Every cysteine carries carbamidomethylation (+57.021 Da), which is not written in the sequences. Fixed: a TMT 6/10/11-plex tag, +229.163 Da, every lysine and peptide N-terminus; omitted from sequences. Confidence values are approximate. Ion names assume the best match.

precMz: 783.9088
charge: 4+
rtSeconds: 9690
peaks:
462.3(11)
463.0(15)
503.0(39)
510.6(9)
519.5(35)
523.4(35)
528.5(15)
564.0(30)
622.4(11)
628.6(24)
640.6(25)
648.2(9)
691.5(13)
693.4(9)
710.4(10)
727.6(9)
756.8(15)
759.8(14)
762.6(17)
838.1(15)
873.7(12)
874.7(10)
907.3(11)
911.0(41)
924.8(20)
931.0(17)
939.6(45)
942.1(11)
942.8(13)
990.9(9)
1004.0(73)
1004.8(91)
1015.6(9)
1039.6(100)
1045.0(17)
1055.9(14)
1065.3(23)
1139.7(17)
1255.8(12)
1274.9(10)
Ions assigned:
523.4,y4
622.4,y5 +V
693.4,y6 +A
1004.8,y9 +PDV
503.0,y9²⁺
911.0,y16²⁺
939.6,y17²⁺ +G
1004.0,y18²⁺ +E
1039.6,y19²⁺ +A
1139.7,y21²⁺ +SL
640.6,b4
727.6,b5 +S
942.8,b7 +QS
1055.9,b8 +L
1255.8,b10 +AE
1015.6,b17²⁺
1065.3,b18²⁺ +V
924.8,b7-H2O
First choice: ALLLSQSLAEGCVESLEVPDVAVSNM[Oxidation]R (prob. 0.99)
Monoisotopic mass: 3131.6045 Da
Error: +0.5 ppm
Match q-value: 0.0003
Source protein: Titin (Ttn, A2ASS6)
Organism: Mus musculus
Residues the ladder does not order: A1-L4, C12-E17, P19-V21, S24-R27

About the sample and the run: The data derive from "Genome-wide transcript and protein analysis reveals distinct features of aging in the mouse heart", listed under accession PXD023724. Sample: Mus musculus. The sample: strain: Diversity Outbred; material: heart; mixed in run: 10 mice of ages 6, 12 and 18 months, both sexes. enzyme=trypsin. Fragmentation: CID; instrument: Orbitrap Fusion. Fragment masses are of low resolution, good to about 0.5 m/z.